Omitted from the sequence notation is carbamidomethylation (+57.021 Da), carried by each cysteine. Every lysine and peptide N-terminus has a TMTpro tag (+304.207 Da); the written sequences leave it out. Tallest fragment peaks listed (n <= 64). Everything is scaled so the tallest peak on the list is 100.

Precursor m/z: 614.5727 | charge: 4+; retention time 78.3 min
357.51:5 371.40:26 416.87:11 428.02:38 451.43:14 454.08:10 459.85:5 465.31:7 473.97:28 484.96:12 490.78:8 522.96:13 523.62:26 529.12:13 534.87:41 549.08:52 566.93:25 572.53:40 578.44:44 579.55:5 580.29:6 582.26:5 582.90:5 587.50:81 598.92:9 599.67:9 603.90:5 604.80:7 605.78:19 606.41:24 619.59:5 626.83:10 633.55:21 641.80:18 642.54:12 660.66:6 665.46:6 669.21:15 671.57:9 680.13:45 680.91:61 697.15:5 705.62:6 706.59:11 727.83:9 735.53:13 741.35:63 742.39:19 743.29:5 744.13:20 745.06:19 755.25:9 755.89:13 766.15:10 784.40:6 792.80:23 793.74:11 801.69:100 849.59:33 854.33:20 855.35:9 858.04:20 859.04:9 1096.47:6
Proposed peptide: CIYINQWQVNHDEK
Chance of being right: 0.99
Modified residues: only the fixed ones
Monoisotopic mass: 2454.2611 Da
Error: +0.2 ppm
Explained intensity: 49%
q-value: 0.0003
From protein: Cytochrome P450 1A2 (Cyp1a2, P00186)
Location: 404-417
Organism: Mus musculus
Observed mass: 2454.262 Da
Residues the ladder does not order: N5-Q6, Q8-V9, H11-D12
Interpreted peaks:
- 416.87: y4++
- 451.43: y1
- 454.08: y8+++
- 465.31: b1
- 473.97: y5++
- 534.87: y10+++
- 572.53: y11+++
- 578.44: b2
- 579.55: b2 isotope
- 580.29: y2
- 587.50: y7++
- 626.83: y12+++
- 641.80: b7++
- 680.13: y8++
- 741.35: b3
- 742.39: b3 isotope
- 755.89: b9++
- 801.69: y10++
- 854.33: b4
- 855.35: b4 isotope
- 858.04: y11++
- 1096.47: b6

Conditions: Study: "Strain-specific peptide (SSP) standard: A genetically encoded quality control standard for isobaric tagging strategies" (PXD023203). This one is from Mus musculus. Experimental condition: material: liver; mixed channels: liver from 8 mouse strains (129S1/SvImJ, A/J, C57BL/6J, CAST/EiJ, NOD/ShiLtJ, NZO/HlLtJ, PWK/PhJ, WSB/EiJ). Digestion: trypsin. MS/MS on Orbitrap Eclipse, fragmentation by CID. Low-resolution MS/MS; allow 0.5 m/z on fragment masses.